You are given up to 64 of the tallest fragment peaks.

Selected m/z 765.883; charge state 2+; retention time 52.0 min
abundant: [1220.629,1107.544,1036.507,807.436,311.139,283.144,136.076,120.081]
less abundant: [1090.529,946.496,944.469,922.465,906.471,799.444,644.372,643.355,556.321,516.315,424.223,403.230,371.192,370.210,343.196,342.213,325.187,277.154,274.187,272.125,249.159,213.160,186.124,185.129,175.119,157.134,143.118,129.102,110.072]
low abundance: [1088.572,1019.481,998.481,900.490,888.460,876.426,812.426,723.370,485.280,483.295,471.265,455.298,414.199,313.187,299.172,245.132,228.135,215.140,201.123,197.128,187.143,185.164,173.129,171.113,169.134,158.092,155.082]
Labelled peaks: y1 +R at 175.119 | y2 +V at 274.187 | y3 +E at 403.230 | y4 +I at 516.315 | y5 +Q at 644.372 | y6 +Y at 807.436 | y7 +D at 922.465 | y8 +N at 1036.507 | y9 +A at 1107.544 | y10 +L at 1220.629 | b2 +FY at 311.139 | b3 +L at 424.223 | y1-17 at 158.092 | y8-17 at 1019.481 | a2 at 283.144 | int. LA-28 at 157.134 | int. LA at 185.129 | int. YL-28 at 249.159 | int. YL at 277.154 | int. LAN at 299.172 | int. QIE at 371.192 | int. LAND at 414.199 | immonium F at 120.081 | immonium Y at 136.076
Interpretation: FYLANDYQIEVR (0.99)
Calculated monoisotopic mass: 1529.7514 Da
Intensity explained: 76%
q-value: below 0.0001
Order not shown by the fragments: F1-Y2

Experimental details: This sample is of Frankia alni ACN14a origin. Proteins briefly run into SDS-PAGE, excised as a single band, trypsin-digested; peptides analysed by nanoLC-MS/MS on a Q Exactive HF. Cleavage enzyme: trypsin.